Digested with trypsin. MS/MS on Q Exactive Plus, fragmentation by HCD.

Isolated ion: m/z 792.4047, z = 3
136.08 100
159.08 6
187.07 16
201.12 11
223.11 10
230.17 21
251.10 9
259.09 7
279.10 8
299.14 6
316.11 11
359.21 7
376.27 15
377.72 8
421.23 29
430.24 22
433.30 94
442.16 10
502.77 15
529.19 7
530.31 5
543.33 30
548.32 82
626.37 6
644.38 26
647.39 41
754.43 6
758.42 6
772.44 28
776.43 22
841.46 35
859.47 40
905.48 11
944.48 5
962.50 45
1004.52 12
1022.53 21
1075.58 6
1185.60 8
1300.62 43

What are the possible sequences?
[TMT6plex]-EALTQSYYDIGEEVDGK[TMT6plex] [0.99]

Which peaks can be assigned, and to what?
imm(Y): 136.08
y2+: 433.30
y3+: 548.32
y7+: 962.50
b9+: 1300.62
y4+: 647.39
b6+: 859.47
b6-H2O+: 841.46
b3+: 543.33
b5+: 772.44
b4+: 644.38
b2+: 430.24
y5+: 776.43
b7+: 1022.53
cleaved tag: 230.17
internal GE: 187.07
y1+: 376.27
b7-H2O+: 1004.52
internal GEE: 316.11
y6+: 905.48
internal SY-CO: 223.11
internal YYD: 442.16
internal SY: 251.10
internal YD: 279.10
b8+: 1185.60
internal SYYD: 529.19
b1+: 359.21
internal EE: 259.09
y5-H2O+: 758.42
internal GE-CO: 159.08
b4-H2O+: 626.37
y8+: 1075.58
b5-H2O+: 754.43
y7-H2O+: 944.48
y3-H2O+: 530.31